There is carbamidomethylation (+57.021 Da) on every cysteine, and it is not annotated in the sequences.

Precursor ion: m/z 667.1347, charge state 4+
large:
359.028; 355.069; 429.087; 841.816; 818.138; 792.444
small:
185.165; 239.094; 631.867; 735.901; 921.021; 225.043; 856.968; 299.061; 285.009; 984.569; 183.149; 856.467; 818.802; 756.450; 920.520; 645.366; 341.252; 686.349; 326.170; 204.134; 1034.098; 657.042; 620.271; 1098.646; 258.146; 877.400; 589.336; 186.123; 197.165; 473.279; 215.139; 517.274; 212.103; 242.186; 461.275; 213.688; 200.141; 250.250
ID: AAAGEAKVKKQLVAREQEITAVQAR (prob. 90%)
Modifications: none; Formula: C114H201N37O36; Calculated monoisotopic mass: 2664.5035 Da; Precursor error: +2.3 ppm; Bonds covered: 10 of 24; Taxon: Homo sapiens; Stretches of unproven order: G4-K7, V13-I19, T20-A21, V22-R25
What each peak is: a3 at 186.123; y4 at 473.279; y6 at 645.366; y13 2+ at 735.901; y14 2+ at 792.444; y22 3+ at 818.138; y23 3+ at 841.816; y15 2+ at 856.467; y15 2+ M+1 at 856.968; y16 2+ at 920.520; y17 2+ at 984.569; y18 2+ at 1034.098

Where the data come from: The sample material stems from Homo sapiens. Recorded for this sample: clinical group: rheumatoid arthritis; material: CD14+ monocytes; method: LC-MS/MS Q Exactive. Digest: trypsin. Tandem mass spectra were obtained by HCD.